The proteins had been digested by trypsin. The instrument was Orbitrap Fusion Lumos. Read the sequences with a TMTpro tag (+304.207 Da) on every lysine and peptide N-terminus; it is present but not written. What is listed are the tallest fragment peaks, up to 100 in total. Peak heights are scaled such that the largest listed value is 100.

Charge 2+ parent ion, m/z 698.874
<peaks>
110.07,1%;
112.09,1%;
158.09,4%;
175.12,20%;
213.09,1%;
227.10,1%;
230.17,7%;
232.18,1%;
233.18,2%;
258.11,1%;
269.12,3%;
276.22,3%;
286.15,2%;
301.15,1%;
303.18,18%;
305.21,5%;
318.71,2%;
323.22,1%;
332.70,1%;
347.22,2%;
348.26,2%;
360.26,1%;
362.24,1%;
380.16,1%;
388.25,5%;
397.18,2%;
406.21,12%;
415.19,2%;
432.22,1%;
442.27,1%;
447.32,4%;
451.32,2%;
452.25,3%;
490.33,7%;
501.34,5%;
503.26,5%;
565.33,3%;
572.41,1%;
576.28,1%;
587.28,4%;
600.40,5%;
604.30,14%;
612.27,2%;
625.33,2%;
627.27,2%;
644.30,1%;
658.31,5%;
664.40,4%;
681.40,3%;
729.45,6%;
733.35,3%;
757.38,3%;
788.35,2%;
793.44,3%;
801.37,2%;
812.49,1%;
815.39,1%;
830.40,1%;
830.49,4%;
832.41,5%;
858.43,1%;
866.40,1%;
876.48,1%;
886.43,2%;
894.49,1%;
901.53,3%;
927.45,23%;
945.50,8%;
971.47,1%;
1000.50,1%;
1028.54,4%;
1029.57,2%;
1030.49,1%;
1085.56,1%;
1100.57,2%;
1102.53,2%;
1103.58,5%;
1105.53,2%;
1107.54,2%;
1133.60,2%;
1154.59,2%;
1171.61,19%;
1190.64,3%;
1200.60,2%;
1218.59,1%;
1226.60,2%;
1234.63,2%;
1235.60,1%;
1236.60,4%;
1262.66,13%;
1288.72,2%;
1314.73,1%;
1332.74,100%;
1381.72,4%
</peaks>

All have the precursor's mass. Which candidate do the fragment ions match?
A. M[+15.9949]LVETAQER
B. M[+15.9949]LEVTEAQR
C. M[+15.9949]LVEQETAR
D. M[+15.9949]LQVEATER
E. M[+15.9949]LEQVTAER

The answer is A.

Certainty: 98%
Annotated peaks: immonium R-NH3 = 112.09, y1-NH3 = 158.09, y1 = 175.12, y2-H2O = 286.15, tag ion = 305.21, y3-NH3 = 415.19, y3 = 432.22, b1 = 452.25, b2-CH4SO = 501.34, y4 = 503.26, b2 = 565.33, y5-NH3 = 587.28, b3-CH4SO = 600.40, y5 = 604.30, b3 = 664.40, b4-CH4SO = 729.45, y6 = 733.35, b4 = 793.44, y7-NH3 = 815.39, b5-CH4SO = 830.49, y7 = 832.41, b5-H2O = 876.48, b5 = 894.49, b6-CH4SO = 901.53, y8 = 945.50